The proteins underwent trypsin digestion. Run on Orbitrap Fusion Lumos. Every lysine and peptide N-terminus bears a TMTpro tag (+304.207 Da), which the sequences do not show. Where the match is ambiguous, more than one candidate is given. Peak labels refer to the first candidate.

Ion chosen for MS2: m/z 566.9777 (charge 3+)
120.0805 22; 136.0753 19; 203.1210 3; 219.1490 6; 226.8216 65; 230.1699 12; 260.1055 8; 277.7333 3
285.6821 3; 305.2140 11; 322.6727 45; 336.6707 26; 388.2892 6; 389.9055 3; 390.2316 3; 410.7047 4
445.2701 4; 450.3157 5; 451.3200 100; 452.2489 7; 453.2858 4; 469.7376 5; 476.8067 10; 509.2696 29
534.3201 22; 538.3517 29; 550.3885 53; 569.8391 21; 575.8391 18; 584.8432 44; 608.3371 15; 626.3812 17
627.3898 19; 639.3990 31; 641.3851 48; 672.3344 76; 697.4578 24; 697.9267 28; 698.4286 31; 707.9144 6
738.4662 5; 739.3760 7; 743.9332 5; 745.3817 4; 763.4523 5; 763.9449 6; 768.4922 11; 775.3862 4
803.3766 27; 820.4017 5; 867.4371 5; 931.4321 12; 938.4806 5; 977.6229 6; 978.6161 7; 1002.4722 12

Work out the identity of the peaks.
y1 (451.3200); y2 (550.3885); y3 (697.4578); y4 (768.4922); b1 (452.2489); b2 (509.2696); b3 (672.3344); b4 (803.3766); b5 (931.4321); b6 (1002.4722); b2-CH4SO (445.2701); b3-CH4SO (608.3371); b4-CH4SO (739.3760); b5-CH4SO (867.4371); imm F (120.0805); imm Y (136.0753); intact tag (305.2140)

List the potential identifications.
M[+15.9949]GYMQAFVK
How sure: 0.99

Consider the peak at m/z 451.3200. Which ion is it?
m/z 451.3200 represents y1, namely the last residue (K), charge 1+.